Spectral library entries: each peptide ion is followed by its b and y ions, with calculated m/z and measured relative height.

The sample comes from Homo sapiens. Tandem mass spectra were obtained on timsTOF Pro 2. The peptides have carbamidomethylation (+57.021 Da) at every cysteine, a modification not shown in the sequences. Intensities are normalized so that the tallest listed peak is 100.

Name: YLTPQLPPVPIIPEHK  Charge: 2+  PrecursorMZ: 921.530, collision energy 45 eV
510.267 ... 90 "y4"
603.314 ... 24 "b5"
623.351 ... 33 "y5"
716.398 ... 75 "b6"
813.451 ... 34 "b7"
833.488 ... 41 "y7"
910.503 ... 38 "b8"
1009.572 ... 33 "b9"
1029.609 ... 18 "y9"
1126.662 ... 100 "y10"
1239.746 ... 41 "y11"

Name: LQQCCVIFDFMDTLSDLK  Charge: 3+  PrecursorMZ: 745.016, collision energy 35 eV
375.224 ... 52 "y3"
575.340 ... 69 "y5"
676.388 ... 73 "y6"
789.338 ... 100 "b6"
791.415 ... 64 "y7"
902.422 ... 59 "b7"
922.455 ... 62 "y8"
1049.491 ... 53 "b8"
1331.619 ... 57 "y11"

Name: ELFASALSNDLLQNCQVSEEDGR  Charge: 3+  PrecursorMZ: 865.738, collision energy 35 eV
390.202 ... 35 "b3"
461.239 ... 63 "b4"
540.225 ... 47 "y9^2"
548.271 ... 43 "b5"
619.309 ... 44 "b6"
692.285 ... 37 "y6"
732.393 ... 100 "b7"
791.353 ... 41 "y7"
819.425 ... 62 "b8"
919.412 ... 28 "y8"
932.411 ... 51 "y16^2"
933.468 ... 45 "b9"
1048.495 ... 30 "b10"
1067.987 ... 41 "y19^2"
1079.442 ... 40 "y9"
1161.579 ... 36 "b11"
1193.485 ... 38 "y10"
1274.663 ... 30 "b12"

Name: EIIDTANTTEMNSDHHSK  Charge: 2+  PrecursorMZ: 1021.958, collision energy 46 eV
243.134 ... 27 "b2"
471.245 ... 100 "b4"
572.293 ... 86 "b5"
643.330 ... 28 "b6"
858.420 ... 55 "b8"
1185.495 ... 65 "y10"
1400.586 ... 81 "y12"

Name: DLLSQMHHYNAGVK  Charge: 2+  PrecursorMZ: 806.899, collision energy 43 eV
229.118 ... 100 "b2"
303.203 ... 64 "y3"
342.202 ... 65 "b3"
374.240 ... 56 "y4"
488.283 ... 60 "y5"
651.346 ... 76 "y6"
788.405 ... 71 "y7"
825.392 ... 63 "b7"
925.464 ... 49 "y8"
962.451 ... 66 "b8"
1056.504 ... 28 "y9"
1125.515 ... 33 "b9"
1184.563 ... 13 "y10"
1239.557 ... 27 "b10"
1310.595 ... 34 "b11"
1367.616 ... 20 "b12"
1384.679 ... 60 "y12"
1466.685 ... 43 "b13"